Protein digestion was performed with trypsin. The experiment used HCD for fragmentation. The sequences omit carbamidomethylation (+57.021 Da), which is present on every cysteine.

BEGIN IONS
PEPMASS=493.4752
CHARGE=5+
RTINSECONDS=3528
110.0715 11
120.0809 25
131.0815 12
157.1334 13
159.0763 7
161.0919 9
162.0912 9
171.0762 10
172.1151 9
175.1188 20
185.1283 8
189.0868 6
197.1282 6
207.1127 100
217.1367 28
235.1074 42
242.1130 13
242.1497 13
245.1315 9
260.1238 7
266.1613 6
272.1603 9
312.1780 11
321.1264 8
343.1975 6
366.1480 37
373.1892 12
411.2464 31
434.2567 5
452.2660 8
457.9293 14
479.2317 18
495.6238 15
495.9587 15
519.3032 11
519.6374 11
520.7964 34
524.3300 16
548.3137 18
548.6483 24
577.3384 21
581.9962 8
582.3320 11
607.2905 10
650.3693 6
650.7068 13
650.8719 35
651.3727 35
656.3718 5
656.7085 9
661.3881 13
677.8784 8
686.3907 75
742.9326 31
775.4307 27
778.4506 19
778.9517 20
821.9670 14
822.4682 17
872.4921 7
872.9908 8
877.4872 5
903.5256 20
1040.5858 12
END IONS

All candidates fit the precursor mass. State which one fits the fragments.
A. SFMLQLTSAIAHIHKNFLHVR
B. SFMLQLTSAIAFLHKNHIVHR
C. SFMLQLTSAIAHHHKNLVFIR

Result: B, SFMLQLTSAIAFLHKNHIVHR.

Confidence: firm
Matched peaks: {"imm. H": 110.07, "imm. F": 120.08, "internal-SA-CO": 131.08, "internal-AI-CO": 157.13, "internal-SA": 159.08, "internal-TS-CO": 161.09, "internal-TS-H2O": 171.08, "y1": 175.12, "internal-AI": 185.13, "internal-TS": 189.09, "a2": 207.11, "internal-ML-CO": 217.14, "b2": 235.11, "internal-TSA-H2O": 242.11, "internal-LQ": 242.15, "internal-ML": 245.13, "internal-TSA": 260.12, "internal-HK": 266.16, "internal-SAI": 272.16, "y2": 312.18, "internal-QLT": 343.20, "b3": 366.15, "internal-MLQ": 373.19, "y3": 411.25, "y7^2+": 452.27, "y11^3+": 457.93, "b4": 479.23, "y12^3+": 495.62, "y12^3+ 13C": 495.96, "y13^3+": 519.30, "y13^3+ 13C": 519.64, "y8^2+": 520.80, "y4": 524.33, "y14^3+": 548.31, "y14^3+ 13C": 548.65, "y9^2+": 577.34, "y15^3+": 582.00, "y15^3+ 13C": 582.33, "b5": 607.29, "y10^2+": 650.87, "y10^2+ 13C": 651.37, "y5": 661.39, "y11-NH3^2+": 677.88, "y11^2+": 686.39, "y12^2+": 742.93, "y6": 775.43, "y13^2+": 778.45, "y13^2+ 13C": 778.95, "y14^2+": 821.97, "y14^2+ 13C": 822.47, "y15^2+": 872.49, "y15^2+ 13C": 872.99, "y7": 903.53, "y8": 1040.59}